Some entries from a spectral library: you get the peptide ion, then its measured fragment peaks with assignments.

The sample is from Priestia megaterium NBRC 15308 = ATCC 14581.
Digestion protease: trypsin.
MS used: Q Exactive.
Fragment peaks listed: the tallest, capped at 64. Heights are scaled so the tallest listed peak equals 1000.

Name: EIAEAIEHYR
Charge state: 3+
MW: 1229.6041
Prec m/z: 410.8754
m/z (Th)  rel. int. Annotation
86.097    1000      imm. L/I
101.071   27
102.055   229       a1
110.060   31
110.071   123       imm. H
120.081   387
128.070   28
129.066   437
129.102   99
130.087   46
136.076   101       imm. Y
138.055   26
141.066   30
147.113   54
155.081   250
155.117   24
157.133   355       int IA-CO
158.092   41        y1-NH3
169.133   51
170.117   55
173.092   372       int AE-CO
175.119   335       y1
183.077   51        int AE-H2O
183.112   38
184.060   34
185.128   90        int IA
197.128   796
199.181   32
200.139   109
201.087   443       int AE
212.102   43
215.139   271       a2
221.104   40
225.123   58        b2-H2O
236.102   35
238.124   175       y3++
243.134   38        b2
247.107   70
249.098   106       int EH-H2O
267.108   55        int EH
268.165   43
272.124   150       int AEA
288.202   48
296.160   36        b3-H2O
301.130   32        int HY
321.155   38        y2-NH3
325.187   28
338.182   264       y2
391.152   36
401.286   39
403.160   22
440.205   35
458.216   32        y3-NH3
471.294   40
472.295   75
475.240   448       y3
476.735   30
586.273   278       y4-H2O
587.265   31
592.344   22
604.283   578       y4
717.367   248       y5
788.402   289       y6
899.436   158       y7-H2O
$$$$
Chance of being right: 99%

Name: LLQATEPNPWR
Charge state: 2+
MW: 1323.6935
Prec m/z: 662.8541
m/z (Th)  rel. int. Annotation
101.071   321       imm. Q
102.055   38        imm. E
129.066   15
129.102   17
130.050   16
131.118   31
154.097   103
155.081   90        int AT-H2O
158.093   22        y1-NH3
159.092   14        imm. W
167.082   17
170.045   14
172.108   73        int QA-CO
173.092   15        int AT
175.119   170       y1
182.092   104
183.076   72
184.108   15        int PN-CO
199.180   498       a2
200.103   78        int QA
212.103   68        int PN
213.087   53        int TE-H2O
225.122   21
227.175   158       b2
231.098   36        int TE
242.149   113       int LQ
256.146   33
265.129   17
266.112   47
268.166   35
283.139   93
284.124   37
296.160   19
310.213   16
313.187   43        int LQA
323.170   14
326.171   20
341.181   22
344.173   23        y2-NH3
355.234   74        b3
361.196   22        y2
394.170   22
395.156   73
396.223   17
398.221   26
412.184   46
440.241   14        y3-H2O
441.224   128       y3-NH3
458.251   233       y3
512.255   14
555.269   32        y4-NH3
572.294   36        y4
623.278   19
652.321   45        y5-NH3
669.346   1000      y5
780.378   42        y6-H2O
798.387   84        y6
899.435   216       y7
952.460   24        y8-H2O
970.473   149       y8
1062.511  66
1080.510  38
1080.520  108       y9-H2O
1098.530  29        y9
$$$$
Chance of being right: 99%

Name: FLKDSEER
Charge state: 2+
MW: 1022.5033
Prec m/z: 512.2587
m/z (Th)  rel. int. Annotation
72.081    17
84.045    12        imm. E-H2O
84.081    501       imm. K-NH3
85.065    11
86.097    303       imm. L/I
101.108   11        imm. K
102.055   20        imm. E
103.054   30
112.087   15        imm. R-NH3
116.071   23
120.081   1000      imm. F
129.102   703
158.091   24        y1-NH3
175.119   201       y1
197.164   11
209.091   13
226.118   25
227.103   15
233.165   391       a2
242.185   30        int LK
244.129   19        b4-NH3++
261.160   23        b2
269.124   21
286.151   15        y2-H2O
287.135   21        y2-NH3
304.161   304       y2
314.100   10
373.178   11        y6-H2O++
397.168   11
433.204   15        y3
520.236   281       y4
617.253   17        y5-H2O
618.237   14        y5-NH3
635.262   359       y5
746.331   115       y6-NH3
763.358   249       y6
876.439   33        y7
$$$$
Chance of being right: 99%

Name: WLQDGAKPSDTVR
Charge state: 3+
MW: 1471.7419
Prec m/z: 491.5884
m/z (Th)  rel. int. Annotation
120.081   37
128.107   46
129.102   1000
130.065   140
130.086   85
131.118   38
132.081   146
136.076   100
144.081   60
147.113   101
155.118   24
158.093   38        y1-NH3
159.091   388       imm. W
168.080   29
170.060   373
173.055   23
173.128   664
175.119   256       y1
183.113   22
187.086   84
196.111   21
198.127   32
200.142   147
201.123   127
210.127   39
214.119   44
226.082   55
227.066   26
227.154   50
229.118   21
232.139   28
242.149   24
244.092   56        int DGA
247.107   21
248.160   32
255.149   455
272.176   250       a2
275.102   34
283.103   28
283.144   85
284.087   29
292.130   46
300.115   61
300.169   41        b2
354.140   29
361.244   65
375.234   343       y3
401.166   24        int PSDT
403.160   85
421.171   35
475.233   22
482.226   41
500.237   20        int PSDTV
577.291   187       y5
578.787   45        y11-NH3++
653.366   28
656.328   85        y6-H2O
674.346   922       y6
782.414   84
802.441   90        y7
930.494   104       y9
1045.519  43
1045.527  39        y10
1286.664  37        y12
$$$$
Chance of being right: 99%